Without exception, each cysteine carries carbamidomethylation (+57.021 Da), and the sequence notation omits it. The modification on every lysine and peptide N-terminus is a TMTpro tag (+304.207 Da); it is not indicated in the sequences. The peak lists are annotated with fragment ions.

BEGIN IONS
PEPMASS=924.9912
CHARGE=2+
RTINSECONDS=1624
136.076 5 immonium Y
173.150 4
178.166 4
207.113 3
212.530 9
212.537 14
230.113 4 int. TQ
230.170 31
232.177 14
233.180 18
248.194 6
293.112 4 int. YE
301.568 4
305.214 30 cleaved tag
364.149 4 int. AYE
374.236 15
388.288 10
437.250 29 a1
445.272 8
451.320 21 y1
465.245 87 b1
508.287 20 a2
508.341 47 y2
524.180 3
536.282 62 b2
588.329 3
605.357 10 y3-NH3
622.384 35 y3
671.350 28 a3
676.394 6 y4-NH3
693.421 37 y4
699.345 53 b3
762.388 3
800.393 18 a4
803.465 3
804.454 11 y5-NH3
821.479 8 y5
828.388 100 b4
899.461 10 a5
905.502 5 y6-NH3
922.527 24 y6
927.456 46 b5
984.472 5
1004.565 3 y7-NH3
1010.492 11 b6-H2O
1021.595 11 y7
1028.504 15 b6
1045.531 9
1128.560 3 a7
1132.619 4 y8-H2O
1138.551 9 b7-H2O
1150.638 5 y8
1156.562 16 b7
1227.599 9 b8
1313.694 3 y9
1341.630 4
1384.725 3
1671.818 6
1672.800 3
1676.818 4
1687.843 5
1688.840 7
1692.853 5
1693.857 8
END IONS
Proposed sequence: CAYEVTQANGK (99%)
Modifications: only the fixed ones
Calculated monoisotopic mass: 1847.9697 Da
Precursor mass error: -1.0 ppm
Source protein: Syntaxin-binding protein 1 (Stxbp1, P61765)
Species: Rattus norvegicus
Measured neutral mass: 1847.968 Da
Order not shown by the fragments: none

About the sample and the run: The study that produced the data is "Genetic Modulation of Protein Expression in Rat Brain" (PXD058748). Material from Rattus norvegicus was analysed. The sample: material: whole brain. Digestion of the proteins employed trypsin. Mass spectrometer Orbitrap Fusion, fragmentation HCD.